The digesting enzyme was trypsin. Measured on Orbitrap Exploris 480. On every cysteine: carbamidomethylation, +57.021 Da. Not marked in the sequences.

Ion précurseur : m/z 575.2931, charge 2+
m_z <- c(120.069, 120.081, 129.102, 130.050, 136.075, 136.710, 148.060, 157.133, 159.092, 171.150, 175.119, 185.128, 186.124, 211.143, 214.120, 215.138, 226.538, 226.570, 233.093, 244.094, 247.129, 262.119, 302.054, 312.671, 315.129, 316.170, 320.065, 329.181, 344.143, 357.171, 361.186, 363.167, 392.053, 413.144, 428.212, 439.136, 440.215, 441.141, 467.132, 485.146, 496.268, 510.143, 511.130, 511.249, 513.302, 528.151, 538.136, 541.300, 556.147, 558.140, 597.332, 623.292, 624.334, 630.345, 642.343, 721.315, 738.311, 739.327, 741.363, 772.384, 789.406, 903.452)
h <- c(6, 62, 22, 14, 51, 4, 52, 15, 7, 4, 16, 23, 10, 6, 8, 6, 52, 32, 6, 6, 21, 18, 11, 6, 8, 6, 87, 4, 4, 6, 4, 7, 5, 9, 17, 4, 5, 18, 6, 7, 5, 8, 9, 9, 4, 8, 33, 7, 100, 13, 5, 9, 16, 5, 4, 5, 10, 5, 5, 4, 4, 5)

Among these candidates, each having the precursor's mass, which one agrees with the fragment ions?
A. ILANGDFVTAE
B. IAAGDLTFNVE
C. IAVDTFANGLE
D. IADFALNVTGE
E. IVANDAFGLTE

Answer: B
b and y ions that find a matching peak: 1 for A, 8 for B, 2 for C, 2 for D and 1 for E.

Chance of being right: 0.99
Peak labels:
148.060,y1
247.129,y2
185.128,b2
428.212,b5
541.300,b6
642.343,b7
789.406,b8
903.452,b9
130.050,y1-18
344.143,y3-17
624.334,b7-18
157.133,a2
513.302,a6
244.094,internal AGD
315.129,internal AAGD
361.186,internal FNV
363.167,internal TFN
120.081,immonium F